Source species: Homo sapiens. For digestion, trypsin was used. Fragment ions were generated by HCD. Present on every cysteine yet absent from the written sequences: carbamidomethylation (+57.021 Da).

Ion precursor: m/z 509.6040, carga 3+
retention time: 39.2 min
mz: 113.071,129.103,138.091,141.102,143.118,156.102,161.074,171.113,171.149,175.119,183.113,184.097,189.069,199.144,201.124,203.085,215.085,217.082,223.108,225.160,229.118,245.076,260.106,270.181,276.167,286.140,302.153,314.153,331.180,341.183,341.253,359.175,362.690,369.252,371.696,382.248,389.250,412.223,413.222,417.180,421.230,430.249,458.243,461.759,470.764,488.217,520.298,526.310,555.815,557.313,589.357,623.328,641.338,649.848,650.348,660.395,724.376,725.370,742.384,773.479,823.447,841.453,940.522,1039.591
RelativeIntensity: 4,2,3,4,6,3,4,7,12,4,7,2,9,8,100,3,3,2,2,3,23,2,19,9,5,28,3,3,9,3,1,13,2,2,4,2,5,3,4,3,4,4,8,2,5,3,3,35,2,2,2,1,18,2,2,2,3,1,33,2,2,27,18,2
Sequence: DLGMAVVVTN[+0.9840]HITR 0.99
Modifications: deamidation on N10; Molecular formula: C65H111N19O21S; Monoisotopic mass: 1525.7923 Da; Error: -1.4 ppm; Explained intensity: 85%; Bonds covered: 12 of 13; Source protein: DNA repair protein RAD51 homolog 4 (RAD51D, O75771); Residues: 240-253; Species: Homo sapiens; Measured neutral mass: 1525.790 Da; Residues whose order the peaks leave open: D1-L2
Assigned peaks: y1 175.119, y2 276.167, y3 389.250, y4 526.310, y5 641.338, y6 742.384, y6 2+ 371.696, y7 841.453, y7 2+ 421.230, y8 940.522, y8 2+ 470.764, y9 1039.591, y9 2+ 520.298, y10 2+ 555.815, y12 2+ 649.848, b2 229.118, b3 286.140, b4 417.180, b5 488.217, y5-H2O 623.328, y6-H2O 724.376, y6-H2O 2+ 362.690, y7-H2O 823.447, y7-H2O 2+ 412.223, y8-H2O 2+ 461.759, a2 201.124, LG-CO internal 143.118, GM-CO internal 161.074, LG internal 171.113, VV-CO internal 171.149, GM internal 189.069, VV internal 199.144, MA internal 203.085, TN[+0.9840] internal 217.082, GMA internal 260.106, AVV internal 270.181, LGM internal 302.153, GMAV internal 359.175, AVVV internal 369.252, y12 2+ M+1 650.348